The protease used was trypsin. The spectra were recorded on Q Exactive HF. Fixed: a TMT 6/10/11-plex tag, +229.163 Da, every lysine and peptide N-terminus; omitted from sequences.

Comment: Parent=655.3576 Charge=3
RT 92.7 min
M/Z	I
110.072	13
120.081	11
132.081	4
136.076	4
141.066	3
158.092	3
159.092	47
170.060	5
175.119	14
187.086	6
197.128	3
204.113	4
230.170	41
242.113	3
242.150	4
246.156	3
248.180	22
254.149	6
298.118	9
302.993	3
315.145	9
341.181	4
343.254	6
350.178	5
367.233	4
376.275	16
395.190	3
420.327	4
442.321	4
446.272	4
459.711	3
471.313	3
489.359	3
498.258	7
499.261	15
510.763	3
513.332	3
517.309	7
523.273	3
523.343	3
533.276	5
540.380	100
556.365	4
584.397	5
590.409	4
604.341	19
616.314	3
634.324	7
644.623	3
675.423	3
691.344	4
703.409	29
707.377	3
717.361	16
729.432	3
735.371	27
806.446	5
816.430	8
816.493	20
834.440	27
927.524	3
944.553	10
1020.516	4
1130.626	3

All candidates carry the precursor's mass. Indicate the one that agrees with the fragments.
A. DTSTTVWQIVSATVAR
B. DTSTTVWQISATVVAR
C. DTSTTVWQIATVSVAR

A. Match counts for b and y ions: 14 for A, 11 for B and 11 for C.

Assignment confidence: very high, 99%
Assigned peaks: 175.12 y1, 246.16 y2, 446.27 y4, 517.31 y5, 604.34 y6, 703.41 y7, 816.49 y8, 944.55 y9, 1130.63 y10, 533.28 b3, 634.32 b4, 735.37 b5, 834.44 b6, 1020.52 b7, 158.09 y1-NH3, 927.52 y9-NH3, 616.31 b4-H2O, 717.36 b5-H2O, 816.43 b6-H2O, 707.38 a5, 806.45 a6, 242.15 int(QI), 315.15 int(WQ), 159.09 imm W, 230.17 whole tag